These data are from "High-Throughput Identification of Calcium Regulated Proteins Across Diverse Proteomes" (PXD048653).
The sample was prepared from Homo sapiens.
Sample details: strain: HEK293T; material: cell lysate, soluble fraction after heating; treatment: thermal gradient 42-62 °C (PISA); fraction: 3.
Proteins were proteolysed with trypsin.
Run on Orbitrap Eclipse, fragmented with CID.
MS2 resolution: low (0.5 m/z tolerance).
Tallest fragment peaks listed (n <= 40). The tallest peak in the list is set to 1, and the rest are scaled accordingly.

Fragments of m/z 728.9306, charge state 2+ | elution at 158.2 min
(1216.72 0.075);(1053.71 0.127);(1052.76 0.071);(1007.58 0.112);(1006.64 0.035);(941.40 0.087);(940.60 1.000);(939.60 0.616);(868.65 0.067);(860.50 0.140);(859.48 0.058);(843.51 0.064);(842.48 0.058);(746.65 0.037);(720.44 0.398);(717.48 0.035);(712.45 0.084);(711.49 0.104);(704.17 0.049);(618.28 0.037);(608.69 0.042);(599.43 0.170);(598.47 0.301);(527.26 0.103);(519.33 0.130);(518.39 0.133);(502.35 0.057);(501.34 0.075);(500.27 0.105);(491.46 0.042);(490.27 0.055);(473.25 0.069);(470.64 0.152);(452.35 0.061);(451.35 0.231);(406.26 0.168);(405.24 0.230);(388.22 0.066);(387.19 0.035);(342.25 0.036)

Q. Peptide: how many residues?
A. Peptide length = 9 residues.

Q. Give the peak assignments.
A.
- 451.35: y1 +K[TMTpro]
- 598.47: y2 +F
- 711.49: y3 +L
- 939.60: y5 +PM
- 470.64: y5²⁺
- 1052.76: y6 +L
- 527.26: y6²⁺
- 405.24: b3 +QLY
- 518.39: b4 +L
- 859.48: b7 +PML
- 1006.64: b8 +F
- 387.19: b3-H2O
- 388.22: b3-NH3
- 500.27: b4-H2O
- 490.27: a4
- 452.35: y1 M+1

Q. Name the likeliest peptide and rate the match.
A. QLYLPMLFK[TMTpro] - 99%

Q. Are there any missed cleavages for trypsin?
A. No missed cleavages.

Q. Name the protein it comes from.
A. Exportin-1 (XPO1, O14980), residues 407 to 415.

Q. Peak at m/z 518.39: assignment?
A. Peak at m/z 518.39, assigned b4: the first 4 residues (QLYL), charge 1+.